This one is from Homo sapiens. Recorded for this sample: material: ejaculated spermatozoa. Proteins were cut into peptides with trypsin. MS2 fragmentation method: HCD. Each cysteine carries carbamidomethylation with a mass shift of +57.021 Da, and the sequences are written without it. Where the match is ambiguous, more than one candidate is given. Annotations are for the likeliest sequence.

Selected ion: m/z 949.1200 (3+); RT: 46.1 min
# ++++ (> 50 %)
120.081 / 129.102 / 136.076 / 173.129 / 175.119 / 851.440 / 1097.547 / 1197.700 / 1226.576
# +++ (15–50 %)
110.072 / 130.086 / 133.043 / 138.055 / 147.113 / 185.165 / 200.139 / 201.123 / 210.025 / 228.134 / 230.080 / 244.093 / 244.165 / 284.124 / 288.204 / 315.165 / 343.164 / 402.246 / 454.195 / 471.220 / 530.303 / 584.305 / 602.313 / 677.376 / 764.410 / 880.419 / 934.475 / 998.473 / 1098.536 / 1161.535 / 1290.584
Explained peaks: [(175.12, "y1 +R"), (288.20, "y2 +I"), (402.25, "y3 +N"), (530.30, "y4 +Q"), (677.38, "y5 +F"), (764.41, "y6 +S"), (851.44, "y7 +S"), (998.47, "y8 +M(ox)"), (1161.54, "y9 +Y"), (1290.58, "y10 +E"), (201.12, "b2 +SL"), (602.31, "b6"), (934.48, "y8-CH4SO"), (1226.58, "y10-CH4SO"), (471.22, "b5-H2O"), (584.31, "b6-H2O"), (173.13, "a2"), (200.14, "int NL-CO"), (228.13, "int NL"), (244.09, "int DQ"), (315.17, "int SNL"), (343.16, "int NID"), (120.08, "F immonium"), (136.08, "Y immonium")]
Interpretation: SLSSNLVNIDQNGNVEYM(ox)SSFQNIR
Certainty: near certain, 99%
Modified residues: oxidation on M18
Molecular formula: C119H189N35O44S
Calculated monoisotopic mass: 2844.3348 Da
Matched intensity: 62%
Backbone bonds with an ion: 12 of 24
Source protein: Serine/threonine-protein phosphatase with EF-hands 1 (PPEF1, O14829)
Protein's organism: Homo sapiens
Neutral mass: 2844.338 Da